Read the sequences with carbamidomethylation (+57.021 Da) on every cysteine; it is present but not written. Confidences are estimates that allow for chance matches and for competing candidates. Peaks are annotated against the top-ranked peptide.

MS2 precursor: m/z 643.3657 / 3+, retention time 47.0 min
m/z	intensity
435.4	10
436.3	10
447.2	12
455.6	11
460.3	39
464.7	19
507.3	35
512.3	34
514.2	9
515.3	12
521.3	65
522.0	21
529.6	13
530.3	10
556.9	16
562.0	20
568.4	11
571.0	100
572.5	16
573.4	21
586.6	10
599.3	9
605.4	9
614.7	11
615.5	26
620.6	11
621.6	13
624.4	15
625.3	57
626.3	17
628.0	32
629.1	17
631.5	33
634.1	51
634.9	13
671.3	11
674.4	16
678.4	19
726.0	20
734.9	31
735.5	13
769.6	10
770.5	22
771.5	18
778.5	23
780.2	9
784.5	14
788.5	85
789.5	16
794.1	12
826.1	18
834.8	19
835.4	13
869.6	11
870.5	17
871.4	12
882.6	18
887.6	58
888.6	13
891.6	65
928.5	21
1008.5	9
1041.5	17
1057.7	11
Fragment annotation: {"460.3": "y4", "573.4": "y5 +I", "674.4": "y6 +T", "788.5": "y7 +N", "887.6": "y8 +V", "1057.7": "y10 +GL", "529.6": "y10²⁺", "671.3": "b6", "784.5": "b7 +L", "436.3": "b8²⁺ +S", "928.5": "b9 +G", "464.7": "b9²⁺", "1041.5": "b10 +L", "521.3": "b10²⁺", "571.0": "b11²⁺ +V", "628.0": "b12²⁺ +N", "678.4": "b13²⁺ +T", "734.9": "b14²⁺ +I", "778.5": "b15²⁺ +S", "891.6": "b17²⁺ +IL", "770.5": "y7-H2O", "869.6": "y8-H2O", "870.5": "y8-NH3", "512.3": "b10-H2O²⁺", "789.5": "y7 13C", "888.6": "y8 13C"}
Peptide candidates:
1) PRNSSELSGLVNTISILK - 0.99
Molecular formula: C83H146N24O28
Calculated monoisotopic mass: 1927.0738 Da
Error: +0.7 ppm
Share of listed intensity explained: 55%
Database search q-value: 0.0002
Observed mass: 1927.075 Da
Specificity: one end was not made by the enzyme
Order taken from the database: P1-E6

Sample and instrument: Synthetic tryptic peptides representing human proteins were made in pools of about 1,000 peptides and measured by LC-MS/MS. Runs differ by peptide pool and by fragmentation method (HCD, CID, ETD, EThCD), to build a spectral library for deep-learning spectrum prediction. Spectra were recorded on Orbitrap Fusion ETD using CID fragmentation. The fragment scans are low resolution (about ±0.5 m/z). Source: synthetic peptides.